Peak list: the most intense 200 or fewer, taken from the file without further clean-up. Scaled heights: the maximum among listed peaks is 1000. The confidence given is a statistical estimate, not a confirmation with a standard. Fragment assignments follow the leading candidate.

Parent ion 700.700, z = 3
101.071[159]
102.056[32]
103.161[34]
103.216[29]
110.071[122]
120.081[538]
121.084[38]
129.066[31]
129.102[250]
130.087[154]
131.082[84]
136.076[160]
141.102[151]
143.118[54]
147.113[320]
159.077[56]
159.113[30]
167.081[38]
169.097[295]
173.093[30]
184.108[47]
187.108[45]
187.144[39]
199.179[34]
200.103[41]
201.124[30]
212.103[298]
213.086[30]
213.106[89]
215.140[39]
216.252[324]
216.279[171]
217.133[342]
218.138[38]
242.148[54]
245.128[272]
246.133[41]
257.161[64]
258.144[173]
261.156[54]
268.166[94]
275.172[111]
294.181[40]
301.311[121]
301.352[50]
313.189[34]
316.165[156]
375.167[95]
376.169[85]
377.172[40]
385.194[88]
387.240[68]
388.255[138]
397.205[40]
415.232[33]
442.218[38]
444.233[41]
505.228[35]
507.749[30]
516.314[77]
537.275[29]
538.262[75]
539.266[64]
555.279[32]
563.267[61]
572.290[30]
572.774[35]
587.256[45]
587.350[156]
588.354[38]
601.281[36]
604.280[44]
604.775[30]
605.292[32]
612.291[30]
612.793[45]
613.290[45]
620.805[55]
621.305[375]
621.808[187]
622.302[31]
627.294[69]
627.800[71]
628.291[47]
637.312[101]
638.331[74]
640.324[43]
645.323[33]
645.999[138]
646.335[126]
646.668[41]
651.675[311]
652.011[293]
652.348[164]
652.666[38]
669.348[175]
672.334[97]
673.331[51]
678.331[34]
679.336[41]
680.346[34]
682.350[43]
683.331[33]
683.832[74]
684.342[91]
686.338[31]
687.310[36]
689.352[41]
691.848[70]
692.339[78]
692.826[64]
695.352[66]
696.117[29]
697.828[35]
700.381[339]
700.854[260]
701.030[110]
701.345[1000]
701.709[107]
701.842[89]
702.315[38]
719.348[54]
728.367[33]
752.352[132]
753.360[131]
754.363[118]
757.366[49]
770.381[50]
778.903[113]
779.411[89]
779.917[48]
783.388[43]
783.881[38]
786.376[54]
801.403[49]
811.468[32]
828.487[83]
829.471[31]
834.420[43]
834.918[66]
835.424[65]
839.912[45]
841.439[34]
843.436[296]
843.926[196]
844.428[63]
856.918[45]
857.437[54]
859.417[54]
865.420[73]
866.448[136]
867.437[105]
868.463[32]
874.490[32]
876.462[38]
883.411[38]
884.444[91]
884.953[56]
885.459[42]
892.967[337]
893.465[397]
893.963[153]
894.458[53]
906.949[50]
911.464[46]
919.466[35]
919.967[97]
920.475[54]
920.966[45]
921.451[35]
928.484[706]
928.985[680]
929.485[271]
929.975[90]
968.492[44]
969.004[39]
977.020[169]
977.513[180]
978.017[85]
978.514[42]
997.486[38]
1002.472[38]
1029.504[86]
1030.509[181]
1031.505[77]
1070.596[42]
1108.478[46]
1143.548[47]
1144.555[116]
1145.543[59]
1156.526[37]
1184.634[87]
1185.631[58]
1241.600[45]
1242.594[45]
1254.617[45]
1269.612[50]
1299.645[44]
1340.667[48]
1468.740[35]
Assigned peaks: y1+ +K 147.113 | y2+ +Q 275.172 | y3+ +L 388.255 | y4+ +Q 516.314 | y5+ +A 587.350 | y5++ 294.181 | y7+ +QL 828.487 | y9+ +NQ 1070.596 | y10+ +N 1184.634 | y11+ +N[Deamidated] 1299.645 | y13++ +TR 778.903 | y14++ +E 843.436 | y15++ +V 892.967 | y16++ +A 928.484 | y17++ +P 977.020 | y17+++ 651.675 | b2+ +FP 245.128 | b3+ +A 316.165 | b4+ +V 415.232 | b6+ +ET 645.323 | b9+ +RN[Deamidated]N 1030.509 | b10+ +N 1144.555 | b10++ 572.774 | b13++ +QQL 757.366 | b15++ +AQ 856.918 | y1-H2O+ 129.102 | y1-NH3+ 130.087 | y2-H2O+ 257.161 | y2-NH3+ 258.144 | y7-NH3+ 811.468 | y14-H2O++ 834.420 | y14-NH3++ 834.918 | y15-NH3++ 884.444 | y16-H2O++ 919.466 | y16-NH3++ 919.967 | b11-H2O++ 627.800 | b14-H2O++ 783.881 | b17-H2O++ 968.492 | a2+ 217.133 | a4+ 387.240 | PA-CO internal 141.102 | PA internal 169.097 | AQ internal 200.103 | QL internal 242.148 | PAV internal 268.166 | QLA internal 313.189 | PAVE internal 397.205 | Q immonium 101.071 | E immonium 102.056 | F immonium 120.081 | F immonium isotope 121.084 | a2+ isotope 218.138 | b2+ isotope 246.133 | y5+ isotope 588.354 | y17+++ isotope 652.011 | y17+++ 2nd isotope 652.348 | y13++ isotope 779.411 | y13++ 2nd isotope 779.917 | y14-NH3++ isotope 835.424 | y15-NH3++ isotope 884.953 | y15-NH3++ 2nd isotope 885.459 | y15++ isotope 893.465 | y15++ 2nd isotope 893.963 | y15++ 3rd isotope 894.458 | y16-NH3++ isotope 920.475 | y16++ isotope 928.985 | y16++ 2nd isotope 929.485 | b9+ isotope 1031.505 | y10+ isotope 1185.631
Putative peptide: FPAVETRN[Deamidated]NNQQLAQLQK (low, 50%); or FPAVETRNN[Deamidated]NQQLAQLQK (very low, 35%); or FPAVETRNNN[Deamidated]QQLAQLQK (very low, 10%)
Localization is not certain.
Neutral mass: 2099.078 Da

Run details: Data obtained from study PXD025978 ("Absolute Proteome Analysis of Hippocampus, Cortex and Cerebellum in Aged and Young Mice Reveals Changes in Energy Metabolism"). Sample from Mus musculus. Sample conditions: strain: C57BL/10J; extract: SDS lysate, MED FASP LysC and trypsin digest. Peptides were generated by digestion with trypsin. Mass spectrometer: Q Exactive HF. Fragmentation method: HCD.